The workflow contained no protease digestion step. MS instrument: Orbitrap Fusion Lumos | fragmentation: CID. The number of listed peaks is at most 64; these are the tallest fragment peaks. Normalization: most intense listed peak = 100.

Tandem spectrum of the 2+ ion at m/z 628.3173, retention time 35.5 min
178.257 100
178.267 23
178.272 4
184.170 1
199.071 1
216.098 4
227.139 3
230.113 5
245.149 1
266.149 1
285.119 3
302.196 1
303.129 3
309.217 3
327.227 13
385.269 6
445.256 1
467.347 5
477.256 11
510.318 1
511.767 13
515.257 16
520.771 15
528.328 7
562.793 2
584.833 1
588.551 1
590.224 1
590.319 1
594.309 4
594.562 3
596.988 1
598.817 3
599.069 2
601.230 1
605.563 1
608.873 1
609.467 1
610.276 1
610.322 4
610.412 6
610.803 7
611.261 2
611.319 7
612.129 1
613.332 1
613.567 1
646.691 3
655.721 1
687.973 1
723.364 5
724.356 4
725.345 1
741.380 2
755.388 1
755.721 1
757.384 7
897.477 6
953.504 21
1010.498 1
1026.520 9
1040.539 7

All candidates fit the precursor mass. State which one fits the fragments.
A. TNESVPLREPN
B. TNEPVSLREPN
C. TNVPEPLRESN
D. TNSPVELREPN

Choice D, TNSPVELREPN. b and y ions that find a matching peak: 8 for A, 8 for B, 3 for C and 12 for D.

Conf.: 99%
Peak annotations: b2-NH3 at 199.071; b2 at 216.098; y2 at 230.113; b3-H2O at 285.119; b3 at 303.129; y8++ at 477.256; y9-H2O++ at 511.767; y4 at 515.257; y9++ at 520.771; b6-NH3 at 611.261; y5-NH3 at 611.319; b7-H2O at 723.364; b7-NH3 at 724.356; b7 at 741.380; y6 at 757.384; b8 at 897.477; y8 at 953.504; b9 at 1026.520; y9 at 1040.539